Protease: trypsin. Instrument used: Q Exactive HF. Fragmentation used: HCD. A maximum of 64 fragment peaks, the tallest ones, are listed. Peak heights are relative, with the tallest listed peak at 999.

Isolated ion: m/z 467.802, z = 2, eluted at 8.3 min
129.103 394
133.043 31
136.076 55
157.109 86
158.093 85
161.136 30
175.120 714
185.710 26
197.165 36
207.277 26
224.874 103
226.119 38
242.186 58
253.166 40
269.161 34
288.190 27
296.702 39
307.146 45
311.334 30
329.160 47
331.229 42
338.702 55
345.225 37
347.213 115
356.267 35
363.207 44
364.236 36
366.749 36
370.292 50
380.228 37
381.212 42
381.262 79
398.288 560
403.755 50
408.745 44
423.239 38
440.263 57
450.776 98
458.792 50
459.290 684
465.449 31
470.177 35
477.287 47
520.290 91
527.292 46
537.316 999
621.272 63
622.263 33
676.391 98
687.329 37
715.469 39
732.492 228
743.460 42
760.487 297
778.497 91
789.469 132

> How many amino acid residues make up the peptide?
Its length is 8 residues.

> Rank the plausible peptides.
- KLRPPPAR (confident)

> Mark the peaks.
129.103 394 none
133.043 31 none
136.076 55 none
157.109 86 y1-H2O
158.093 85 y1-NH3
161.136 30 none
175.120 714 y1
185.710 26 none
197.165 36 none
207.277 26 none
224.874 103 none
226.119 38 none
242.186 58 b2
253.166 40 none
269.161 34 y5 2+
288.190 27 b5-NH3 2+
296.702 39 b5 2+
307.146 45 none
311.334 30 none
329.160 47 none
331.229 42 none
338.702 55 y6-NH3 2+
345.225 37 b6 2+
347.213 115 y6 2+
356.267 35 none
363.207 44 int(PPPA)
364.236 36 none
366.749 36 none
370.292 50 a3
380.228 37 none
381.212 42 none
381.262 79 b3-NH3
398.288 560 b3
403.755 50 y7 2+
408.745 44 none
423.239 38 y4-NH3
440.263 57 y4
450.776 98 none
458.792 50 none
459.290 684 precursor-NH3 2+
465.449 31 none
470.177 35 none
477.287 47 none
520.290 91 y5-NH3
527.292 46 none
537.316 999 y5
621.272 63 none
622.263 33 none
676.391 98 y6-NH3
687.329 37 none
715.469 39 none
732.492 228 a7
743.460 42 b7-NH3
760.487 297 b7
778.497 91 none
789.469 132 y7-NH3

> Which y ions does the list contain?
y1, y4, y5, y6 and y7.

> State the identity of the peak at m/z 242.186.
The signal at m/z 242.186 is annotated b2: the first 2 residues (KL), charge 1+.

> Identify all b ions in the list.
b2, b3, b5, b6 and b7.

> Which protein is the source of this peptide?
Insulin-like growth factor-binding protein 2 (IGFBP2, P18065), residues 217 to 224.